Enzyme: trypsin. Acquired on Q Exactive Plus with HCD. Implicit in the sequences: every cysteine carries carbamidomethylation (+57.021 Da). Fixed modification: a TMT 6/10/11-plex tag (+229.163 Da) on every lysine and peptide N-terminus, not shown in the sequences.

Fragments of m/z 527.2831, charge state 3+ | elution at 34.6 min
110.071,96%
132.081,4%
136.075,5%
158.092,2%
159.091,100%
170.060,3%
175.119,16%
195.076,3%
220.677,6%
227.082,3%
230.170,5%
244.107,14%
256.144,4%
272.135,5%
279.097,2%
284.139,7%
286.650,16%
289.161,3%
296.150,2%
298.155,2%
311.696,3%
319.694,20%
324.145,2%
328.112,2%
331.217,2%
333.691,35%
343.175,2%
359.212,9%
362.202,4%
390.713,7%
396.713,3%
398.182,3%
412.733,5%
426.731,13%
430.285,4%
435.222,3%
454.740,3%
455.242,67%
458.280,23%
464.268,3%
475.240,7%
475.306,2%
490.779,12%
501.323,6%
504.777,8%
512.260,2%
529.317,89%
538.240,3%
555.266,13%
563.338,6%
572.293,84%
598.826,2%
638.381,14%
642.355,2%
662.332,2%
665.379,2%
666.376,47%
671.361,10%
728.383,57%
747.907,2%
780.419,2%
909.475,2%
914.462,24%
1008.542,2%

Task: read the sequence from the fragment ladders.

Neutral mass 1578.827 Da (precursor m/z 527.2831, 3+).

Here is the y series, read from the C-terminus and starting from water plus a proton (19.018):
y1 175.119: +156.101 = R
y2 289.161: +114.042 = N
y3 475.240: +186.079 = W
y4 572.293: +97.053 = P
y5 671.361: +99.068 = V
y6 728.383: +57.022 = G
y7 914.462: +186.079 = W
Delta mass, final y ion to intact peptide (MH+): 665.37 = a stretch of undetermined residues

Reading from the N-terminal end, the b series starts at a proton (1.007):
b1 359.212: +358.205 = E with the terminal +229.16
b2 458.280: +99.068 = V
b3 529.317: +71.037 = A
b4 666.376: +137.059 = H
b6 909.475: +243.099 = maybe D + Q, or E + N, or G + W; order not shown
b7 1008.542: +99.067 = V

The match is the peptide EVAHWGVPWNR. Its calculated mass is 1578.826 Da.

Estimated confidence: 99%
Interpreted peaks: 175.12 y1 +R, 289.16 y2 +N, 475.24 y3 +W, 572.29 y4 +P, 286.65 y4(2+), 671.36 y5 +V, 728.38 y6 +G, 914.46 y7 +W, 359.21 b1 +E, 458.28 b2 +V, 529.32 b3 +A, 666.38 b4 +H, 333.69 b4(2+), 426.73 b5(2+) +W, 909.48 b6 +G, 455.24 b6(2+), 1008.54 b7 +V, 504.78 b7(2+), 158.09 y1-NH3, 272.14 y2-NH3, 555.27 y4-NH3, 331.22 a1, 430.29 a2, 501.32 a3, 638.38 a4, 244.11 internal WG, 256.14 internal PW-CO, 284.14 internal PW, 296.15 internal HW-CO, 324.15 internal HW, 343.18 internal WGV, 398.18 internal PWN, 110.07 imm. H, 159.09 imm. W, 230.17 tag ion